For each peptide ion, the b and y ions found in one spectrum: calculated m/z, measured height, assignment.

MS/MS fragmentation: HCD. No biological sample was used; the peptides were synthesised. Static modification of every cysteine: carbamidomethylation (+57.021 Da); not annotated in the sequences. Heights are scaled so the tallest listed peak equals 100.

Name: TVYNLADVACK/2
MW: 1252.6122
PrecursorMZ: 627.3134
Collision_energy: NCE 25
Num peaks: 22
147.11 4 y1
201.12 54 b2
307.14 7 y2
364.19 8 b3
378.18 11 y3
388.70 1 y7++
445.72 1 y8++
477.25 9 y4
478.23 7 b4
527.26 26 y9++
576.79 1 y10++
591.31 9 b5
592.28 18 y5
662.35 1 b6
663.31 58 y6
776.40 27 y7
876.45 1 b8
890.44 34 y8
947.48 1 b9
1053.50 100 y9
1107.51 1 b10
1152.57 1 y10

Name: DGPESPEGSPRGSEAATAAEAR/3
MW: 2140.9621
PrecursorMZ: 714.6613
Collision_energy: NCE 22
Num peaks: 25
173.06 1 b2
246.16 2 y2
270.11 2 b3
309.66 1 y6++
399.15 8 b4
446.24 1 y4
486.18 19 b5
517.27 1 y5
618.32 2 y6
643.83 6 y13++
687.34 2 y14++
689.36 1 y7
691.79 1 b14++
712.28 1 b7
715.85 8 y15++
727.31 1 b15++
760.39 1 y8
762.83 2 b16++
780.37 3 y16++
813.36 1 b17++
828.90 100 y17++
856.33 1 b9
872.42 27 y18++
936.94 5 y19++
985.46 5 y20++

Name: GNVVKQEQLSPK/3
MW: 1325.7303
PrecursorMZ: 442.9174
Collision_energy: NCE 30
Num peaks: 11
147.11 98 y1
172.07 79 b2
244.17 100 y2
271.14 22 b3
331.20 38 y3
444.28 25 y4
479.27 95 y8++
528.81 55 y9++
578.34 24 y10++
701.38 42 y6
829.44 33 y7

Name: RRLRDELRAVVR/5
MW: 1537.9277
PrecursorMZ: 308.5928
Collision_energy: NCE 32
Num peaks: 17
157.11 24 b2++
175.12 100 y1
194.80 11 b4+++
233.15 67 b5+++
274.19 90 y2
276.16 51 b6+++
291.70 8 b4++
300.70 12 y5++
313.85 10 b7+++
349.21 11 b5++
357.24 41 y6++
365.89 7 b8+++
373.26 40 y3
409.58 7 y10+++
421.76 13 y7++
444.29 32 y4
470.28 14 b7++

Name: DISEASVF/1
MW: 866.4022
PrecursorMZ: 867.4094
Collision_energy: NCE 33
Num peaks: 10
166.09 16 y1
229.12 100 b2
265.15 19 y2
316.15 55 b3
352.19 8 y3
423.22 3 y4
445.19 40 b4
516.23 31 b5
603.26 13 b6
639.30 3 y6

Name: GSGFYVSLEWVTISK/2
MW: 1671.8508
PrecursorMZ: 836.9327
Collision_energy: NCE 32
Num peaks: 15
145.06 5 b2
147.11 15 y1
202.08 5 b3
234.14 44 y2
347.23 17 y3
349.15 18 b4
448.28 53 y4
512.21 9 b5
547.34 22 y5
733.42 32 y6
862.47 36 y7
975.55 45 y8
1062.58 100 y9
1161.65 51 y10
1324.71 29 y11

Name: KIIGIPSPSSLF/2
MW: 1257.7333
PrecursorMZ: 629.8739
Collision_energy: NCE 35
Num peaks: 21
166.09 56 y1
242.19 7 b2
279.17 19 y2
311.72 1 b6++
355.27 16 b3
366.20 2 y3
403.76 1 b8++
412.29 12 b4
447.28 1 b9++
453.23 1 y4
525.38 100 b5
550.29 41 y5
622.43 4 b6
637.32 5 y6
709.46 32 b7
734.37 34 y7
847.46 1 y8
893.55 6 b9
904.48 1 y9
980.58 32 b10
1093.66 8 b11

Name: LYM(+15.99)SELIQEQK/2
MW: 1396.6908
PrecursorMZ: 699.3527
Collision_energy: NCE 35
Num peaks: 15
147.11 64 y1
275.17 52 y2
277.15 83 b2
404.21 53 y3
424.19 29 b3
444.25 7 y7++
532.27 100 y4
640.26 13 b5
642.81 7 y10++
645.36 74 y5
753.35 14 b6
758.44 57 y6
887.48 27 y7
974.52 86 y8
1121.55 32 y9

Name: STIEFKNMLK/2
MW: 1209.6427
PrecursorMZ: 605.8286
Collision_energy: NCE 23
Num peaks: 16
147.11 45 y1
189.09 28 b2
260.20 17 y2
302.17 9 b3
431.21 23 b4
455.25 18 y7++
505.28 23 y4
511.79 100 y8++
562.31 24 y9++
633.38 30 y5
780.44 74 y6
820.42 9 b7
909.49 97 y7
951.46 33 b8
1022.57 38 y8
1064.54 41 b9

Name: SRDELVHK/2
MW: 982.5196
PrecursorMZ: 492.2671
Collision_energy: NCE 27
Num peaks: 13
147.11 36 y1
244.14 3 b2
284.17 30 y2
359.17 5 b3
383.24 3 y3
419.21 70 b7++
448.75 9 y7++
488.21 8 b4
496.32 3 y4
601.29 13 b5
700.36 100 b6
740.39 5 y6
837.42 43 b7

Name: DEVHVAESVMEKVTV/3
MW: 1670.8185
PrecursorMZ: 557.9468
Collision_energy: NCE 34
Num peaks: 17
110.07 27 imm(H)
118.09 100 y1
219.13 16 y2
245.08 19 b2
290.64 4 b5++
344.15 34 b3
353.69 16 y6++
434.20 5 b8++
446.30 19 y4
481.20 34 b4
575.34 42 y5
580.27 48 b5
651.31 23 b6
706.38 52 y6
780.35 27 b7
867.38 35 b8
1226.54 5 b11

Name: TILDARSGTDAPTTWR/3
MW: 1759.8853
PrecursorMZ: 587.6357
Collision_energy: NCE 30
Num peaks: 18
175.12 2 y1
215.14 14 b2
328.22 1 b3
330.68 5 y5++
462.25 1 y3
563.29 2 y4
624.31 2 y11++
659.83 38 y12++
717.34 21 y13++
731.38 10 y6
757.42 1 b7
773.88 100 y14++
830.43 3 y15++
846.41 1 y7
947.46 1 y8
1030.52 2 b10
1091.51 1 y10
1101.55 2 b11

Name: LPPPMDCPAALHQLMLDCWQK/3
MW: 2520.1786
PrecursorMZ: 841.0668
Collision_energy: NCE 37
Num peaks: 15
147.11 46 y1
211.14 100 b2
275.17 15 y2
461.25 22 y3
621.28 77 y4
714.84 15 b13++
736.31 56 y5
849.39 37 y6
980.43 56 y7
1050.47 17 b10
1093.52 43 y8
1156.03 16 y19++
1204.55 17 y20++
1221.58 14 y9
1358.63 13 y10